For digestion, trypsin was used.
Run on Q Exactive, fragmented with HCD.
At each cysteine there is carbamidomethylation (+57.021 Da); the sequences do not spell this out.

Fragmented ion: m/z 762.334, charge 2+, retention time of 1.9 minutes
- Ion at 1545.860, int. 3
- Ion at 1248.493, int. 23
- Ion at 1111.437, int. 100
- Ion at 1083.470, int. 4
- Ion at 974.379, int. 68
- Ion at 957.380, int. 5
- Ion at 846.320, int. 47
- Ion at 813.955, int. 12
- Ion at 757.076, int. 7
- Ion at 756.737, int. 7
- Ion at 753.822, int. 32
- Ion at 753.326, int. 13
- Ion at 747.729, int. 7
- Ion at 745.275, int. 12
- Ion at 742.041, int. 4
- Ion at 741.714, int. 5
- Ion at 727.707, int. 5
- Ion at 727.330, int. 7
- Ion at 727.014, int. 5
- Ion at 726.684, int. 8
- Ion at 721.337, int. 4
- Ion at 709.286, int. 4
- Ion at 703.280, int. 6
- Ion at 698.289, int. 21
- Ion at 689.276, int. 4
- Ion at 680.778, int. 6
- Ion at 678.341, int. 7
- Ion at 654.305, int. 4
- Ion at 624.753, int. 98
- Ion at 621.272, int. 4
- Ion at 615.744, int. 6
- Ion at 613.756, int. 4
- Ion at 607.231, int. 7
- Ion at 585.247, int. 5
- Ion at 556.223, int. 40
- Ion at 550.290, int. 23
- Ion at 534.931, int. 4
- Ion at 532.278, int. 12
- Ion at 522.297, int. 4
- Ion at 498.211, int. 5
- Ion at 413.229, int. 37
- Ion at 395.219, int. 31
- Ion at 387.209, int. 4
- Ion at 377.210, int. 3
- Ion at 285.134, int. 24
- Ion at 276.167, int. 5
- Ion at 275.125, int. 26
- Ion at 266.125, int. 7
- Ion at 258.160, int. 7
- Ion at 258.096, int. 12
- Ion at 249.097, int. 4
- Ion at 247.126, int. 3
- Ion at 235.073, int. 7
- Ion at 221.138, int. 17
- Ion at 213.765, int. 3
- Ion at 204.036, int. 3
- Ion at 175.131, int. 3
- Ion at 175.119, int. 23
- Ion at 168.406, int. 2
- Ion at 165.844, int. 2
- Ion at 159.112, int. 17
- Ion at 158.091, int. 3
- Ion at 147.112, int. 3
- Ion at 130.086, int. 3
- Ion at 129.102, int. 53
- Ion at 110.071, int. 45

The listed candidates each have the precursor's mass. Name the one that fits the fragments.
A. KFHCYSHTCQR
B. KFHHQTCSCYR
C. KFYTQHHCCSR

It is B, KFHHQTCSCYR. b and y ions matched in the spectrum: 8 for A, 15 for B and 5 for C.

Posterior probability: 99%
Labelled peaks:
ion	m/z
y8	1111.437
y9++	624.753
y7	974.379
y6	846.320
imm H	110.071
y8++	556.223
b3	413.229
precursor-NH3++	753.822
b3-H2O	395.219
HH internal	275.125
FH internal	285.134
y9	1248.493
y1	175.119
b4	550.290
y10++	698.289
precursor-H2O++	753.326
b4-H2O	532.278
y5	745.275
b2-H2O	258.160
b5	678.341
HQ internal	266.125
y9-H2O++	615.744
y3	498.211
b2	276.167
y4	585.247
a4	522.297
y10-H2O++	689.276
y1-NH3	158.091